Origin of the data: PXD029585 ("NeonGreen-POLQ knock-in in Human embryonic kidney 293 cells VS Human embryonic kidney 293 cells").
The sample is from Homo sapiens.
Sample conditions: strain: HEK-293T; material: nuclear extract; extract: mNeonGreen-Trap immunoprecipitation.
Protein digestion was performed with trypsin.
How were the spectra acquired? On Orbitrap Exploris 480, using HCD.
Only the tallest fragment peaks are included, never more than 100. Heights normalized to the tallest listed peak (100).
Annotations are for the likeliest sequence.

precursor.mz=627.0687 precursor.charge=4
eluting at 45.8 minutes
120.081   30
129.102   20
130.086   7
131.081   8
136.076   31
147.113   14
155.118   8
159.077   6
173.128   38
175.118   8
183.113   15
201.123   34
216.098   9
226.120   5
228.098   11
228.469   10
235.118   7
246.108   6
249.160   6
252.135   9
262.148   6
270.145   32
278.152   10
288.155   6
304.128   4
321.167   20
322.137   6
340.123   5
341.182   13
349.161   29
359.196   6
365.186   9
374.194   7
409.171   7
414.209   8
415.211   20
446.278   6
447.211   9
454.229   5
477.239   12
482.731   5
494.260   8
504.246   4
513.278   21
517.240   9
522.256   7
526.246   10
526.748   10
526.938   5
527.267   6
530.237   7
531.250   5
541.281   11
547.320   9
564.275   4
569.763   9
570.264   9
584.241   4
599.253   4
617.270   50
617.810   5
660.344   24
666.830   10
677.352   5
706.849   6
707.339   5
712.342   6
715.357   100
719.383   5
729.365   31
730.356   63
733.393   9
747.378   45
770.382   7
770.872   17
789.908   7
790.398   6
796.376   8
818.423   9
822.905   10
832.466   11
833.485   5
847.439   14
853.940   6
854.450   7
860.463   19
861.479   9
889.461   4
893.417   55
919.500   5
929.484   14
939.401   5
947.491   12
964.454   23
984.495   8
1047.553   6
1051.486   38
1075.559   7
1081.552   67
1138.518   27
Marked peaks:
175.118 → y1+
262.148 → y2+
446.278 → y4+
547.320 → y5+
733.393 → y6+
847.439 → y7+
984.495 → y8+
1081.552 → y9+
541.281 → y9++
666.830 → y12++
715.357 → y13++
477.239 → y13+++
822.905 → y15++
414.209 → b3+
513.278 → b4+
660.344 → b5+
747.378 → b6+
374.194 → b6++
860.463 → b7+
947.491 → b8+
1075.559 → b9+
706.849 → y13-NH3++
770.382 → y14-H2O++
770.872 → y14-NH3++
729.365 → b6-H2O+
730.356 → b6-NH3+
365.186 → b6-H2O++
929.484 → b8-H2O+
719.383 → a6+
832.466 → a7+
919.500 → a8+
1047.553 → a9+
173.128 → internal-SL-CO
183.113 → internal-SL-H2O
201.123 → internal-SL
216.098 → internal-SQ
226.120 → internal-QP
235.118 → internal-HP
270.145 → internal-SLS-H2O
288.155 → internal-SLS
349.161 → internal-PHN
504.246 → internal-QEVF
120.081 → imm F
Possible sequences: {"RQEVFSLSQPGGHPHNWTAISR selected as M+1": 0.90}
Mods: none; Formula: C110H166N36O32; Share of listed intensity explained: 56%; Neutral mass: 2504.246 Da (M+1 peak); Order not fixed by the main ion series: R1-E3, G11-H13, A19-I20